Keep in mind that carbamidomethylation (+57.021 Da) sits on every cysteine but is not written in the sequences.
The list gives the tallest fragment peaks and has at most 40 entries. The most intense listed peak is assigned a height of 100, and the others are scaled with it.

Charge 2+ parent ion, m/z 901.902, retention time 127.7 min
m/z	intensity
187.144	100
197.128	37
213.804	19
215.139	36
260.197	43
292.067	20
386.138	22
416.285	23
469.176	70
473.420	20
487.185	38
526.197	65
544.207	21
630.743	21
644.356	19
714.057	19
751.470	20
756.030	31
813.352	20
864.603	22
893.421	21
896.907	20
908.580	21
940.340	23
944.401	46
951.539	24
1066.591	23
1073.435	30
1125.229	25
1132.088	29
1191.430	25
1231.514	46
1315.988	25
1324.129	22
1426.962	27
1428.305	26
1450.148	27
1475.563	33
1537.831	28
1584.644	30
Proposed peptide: LTLEDGTEMTCEFTR
Conf.: 0.90
Modified residues: only the fixed ones | Molecular formula: C74H119N19O29S2 | Calculated mass: 1801.7863 Da | Matched intensity: 29% | Bonds covered: 6 of 14 | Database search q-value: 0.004 | Measured neutral mass: 1801.789 Da | Stretches of unproven order: L1-T2, E4-D5, G6-T7, T10-R15
Fragment ions: 187.144 (a2), 1231.514 (y10), 944.401 (y7), 197.128 (b2-H2O), 215.139 (b2), 1475.563 (y12), 1073.435 (y8), 813.352 (y6)

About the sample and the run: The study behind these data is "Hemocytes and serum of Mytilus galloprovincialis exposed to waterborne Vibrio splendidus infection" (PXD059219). Sample from Mytilus galloprovincialis. Recorded for this sample: run type: fraction series; material: hemocytes; tmt mix: 5 control and 5 Vibrio splendidus infected pools; fraction: high pH fraction 1. The peptides result from digestion with trypsin. Data acquired on LTQ Orbitrap Elite.